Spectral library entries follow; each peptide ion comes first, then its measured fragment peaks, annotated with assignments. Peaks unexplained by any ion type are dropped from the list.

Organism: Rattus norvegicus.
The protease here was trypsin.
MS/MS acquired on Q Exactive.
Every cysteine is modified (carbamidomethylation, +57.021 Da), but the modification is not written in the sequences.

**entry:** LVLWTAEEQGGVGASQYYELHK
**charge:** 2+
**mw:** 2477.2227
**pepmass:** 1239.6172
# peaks
129.102 = 11 "y1-H2O"
159.090 = 47 "immonium W"
185.164 = 36 "a2"
213.159 = 100 "b2"
251.151 = 14 "internal LH"
266.160 = 17 "y2-H2O"
272.175 = 15 "internal LW-CO"
284.171 = 47 "y2"
288.133 = 13 "internal WT"
300.172 = 25 "internal LW"
326.244 = 51 "b3"
397.255 = 23 "y3"
484.324 = 13 "a4"
512.316 = 20 "b4"
526.297 = 21 "y4"
613.367 = 16 "b5"
689.363 = 28 "y5"
852.432 = 20 "y6"
1067.520 = 25 "y8"
1138.548 = 11 "y9"
1195.564 = 61 "y10"
1294.649 = 17 "y11"
1351.638 = 16 "y12"
1408.687 = 48 "y13"
1519.725 = 22 "y14-NH3"
1665.763 = 19 "y15"
1865.862 = 16 "y17"
1966.897 = 13 "y18"
Certainty: secure

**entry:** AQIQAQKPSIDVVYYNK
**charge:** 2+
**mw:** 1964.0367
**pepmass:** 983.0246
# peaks
129.102 = 37 "y1-H2O"
136.076 = 23 "immonium Y"
147.112 = 9 "y1"
183.076 = 16 "b2-NH3"
200.102 = 100 "b2"
242.148 = 18 "internal QI"
244.130 = 9 "y2-NH3"
261.155 = 36 "y2"
313.185 = 33 "b3"
407.192 = 7 "y3-NH3"
413.199 = 12 "internal PSID"
424.218 = 31 "y3"
441.243 = 21 "b4"
512.282 = 30 "b5"
587.288 = 30 "y4"
611.333 = 10 "internal PSIDVV"
640.347 = 17 "b6"
686.346 = 10 "y5"
768.427 = 6 "b7"
785.408 = 8 "y6"
1180.626 = 10 "b11"
1197.628 = 42 "y10"
1325.689 = 9 "y11"
1326.691 = 9 "y11 iso1"
1378.755 = 7 "b13"
Certainty: secure

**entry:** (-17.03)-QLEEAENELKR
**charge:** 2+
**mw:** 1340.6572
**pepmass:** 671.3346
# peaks
175.118 = 78 "y1"
197.129 = 66 "a2"
201.087 = 13 "internal EA"
225.122 = 52 "b2"
241.081 = 42 "internal EE-H2O"
259.091 = 59 "internal EE"
303.215 = 26 "y2"
312.118 = 15 "internal EEA-H2O"
326.172 = 14 "a3"
330.130 = 14 "internal EEA"
354.166 = 53 "b3"
416.296 = 31 "y3"
430.238 = 18 "y7 2+"
483.204 = 34 "b4"
485.753 = 13 "y8-H2O 2+"
494.754 = 12 "y8 2+"
545.345 = 17 "y4"
550.270 = 12 "y9-H2O 2+"
554.245 = 15 "b5"
559.282 = 9 "y9 2+"
642.362 = 14 "y5-NH3"
659.385 = 76 "y5"
662.332 = 12 "precursor-H2O 2+"
770.419 = 12 "y6-H2O"
771.414 = 13 "y6-NH3"
788.418 = 88 "y6"
842.437 = 15 "y7-NH3"
859.462 = 100 "y7"
926.382 = 10 "b8"
970.482 = 14 "y8-H2O"
988.511 = 44 "y8"
Certainty: secure

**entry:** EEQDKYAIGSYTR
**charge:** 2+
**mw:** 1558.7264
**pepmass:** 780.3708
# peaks
136.075 = 23 "immonium Y"
175.118 = 30 "y1"
231.096 = 17 "a2"
241.081 = 29 "b2-H2O"
244.092 = 17 "internal QD"
244.128 = 16 "internal DK"
258.109 = 9 "internal EQ"
259.091 = 13 "b2"
369.141 = 22 "b3-H2O"
583.277 = 74 "y5"
696.371 = 45 "y6"
767.401 = 97 "y7"
771.371 = 20 "precursor-H2O 2+"
771.856 = 11 "precursor-NH3 2+"
775.328 = 17 "b6-H2O"
793.331 = 14 "b6"
930.461 = 100 "y8"
1058.575 = 31 "y9"
1173.593 = 27 "y10"
1301.641 = 8 "y11"
Certainty: secure

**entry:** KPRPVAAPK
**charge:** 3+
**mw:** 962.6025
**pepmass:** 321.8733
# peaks
129.102 = 92 "y1-H2O"
130.086 = 28 "y1-NH3"
147.113 = 45 "y1"
226.154 = 38 "b2"
244.164 = 100 "y2"
315.200 = 10 "y3"
418.259 = 46 "y8 2+"
450.282 = 10 "internal PRPV"
521.313 = 35 "internal PRPVA"
582.356 = 12 "y6"
632.386 = 15 "b6-NH3"
692.448 = 7 "a7"
720.444 = 7 "b7"
Certainty: secure